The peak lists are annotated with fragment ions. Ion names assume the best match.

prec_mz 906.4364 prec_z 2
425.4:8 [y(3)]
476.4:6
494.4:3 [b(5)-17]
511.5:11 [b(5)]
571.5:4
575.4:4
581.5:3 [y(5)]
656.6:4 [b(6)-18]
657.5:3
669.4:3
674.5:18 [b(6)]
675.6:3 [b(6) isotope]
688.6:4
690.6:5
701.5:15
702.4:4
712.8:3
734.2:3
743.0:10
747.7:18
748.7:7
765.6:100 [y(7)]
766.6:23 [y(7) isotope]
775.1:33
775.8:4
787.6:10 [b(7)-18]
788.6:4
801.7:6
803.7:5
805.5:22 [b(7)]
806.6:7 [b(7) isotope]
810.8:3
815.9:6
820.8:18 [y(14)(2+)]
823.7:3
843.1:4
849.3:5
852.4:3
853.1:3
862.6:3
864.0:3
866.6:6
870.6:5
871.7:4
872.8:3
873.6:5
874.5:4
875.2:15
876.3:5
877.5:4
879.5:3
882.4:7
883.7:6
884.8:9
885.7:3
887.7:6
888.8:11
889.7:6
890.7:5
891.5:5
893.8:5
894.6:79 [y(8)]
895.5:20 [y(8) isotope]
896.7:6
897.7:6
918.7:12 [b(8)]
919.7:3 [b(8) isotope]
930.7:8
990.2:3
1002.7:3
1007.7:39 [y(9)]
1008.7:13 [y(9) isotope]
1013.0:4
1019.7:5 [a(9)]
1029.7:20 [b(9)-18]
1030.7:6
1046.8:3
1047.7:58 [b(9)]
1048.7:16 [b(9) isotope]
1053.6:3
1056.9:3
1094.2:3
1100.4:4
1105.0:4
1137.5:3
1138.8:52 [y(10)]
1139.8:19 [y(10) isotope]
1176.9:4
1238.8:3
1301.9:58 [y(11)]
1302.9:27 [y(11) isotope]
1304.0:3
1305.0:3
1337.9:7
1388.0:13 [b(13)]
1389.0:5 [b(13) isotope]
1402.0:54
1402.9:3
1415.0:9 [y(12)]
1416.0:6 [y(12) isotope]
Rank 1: DGPQLYMIEPSGVSYR
Match probability: 99%
Modifications: none | Formula: C80H122N20O26S | Calculated mass: 1810.8560 Da | Precursor mass error: +1.2 ppm | Backbone bonds with an ion: 9 of 15 | Protein match: Proteasome subunit alpha type-3 (SELMODRAFT_270930, D8RLK8) | Protein positions: 144-159 | Taxon: Selaginella moellendorffii | Observed mass: 1810.858 Da | Order taken from the database: D1-G2, P3-Q4, P10-S11, G12-V13, S14-R16

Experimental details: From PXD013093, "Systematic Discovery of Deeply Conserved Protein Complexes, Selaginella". The origin of the sample is Selaginella moellendorffii. Recorded for this sample: run type: fraction series; material: green tissue; extract: native protein extract, size exclusion chromatography; fraction: SEC fraction 12. Digest: trypsin. Instrument of acquisition: Orbitrap Fusion Lumos. Expect fragment mass errors of up to 0.5 m/z.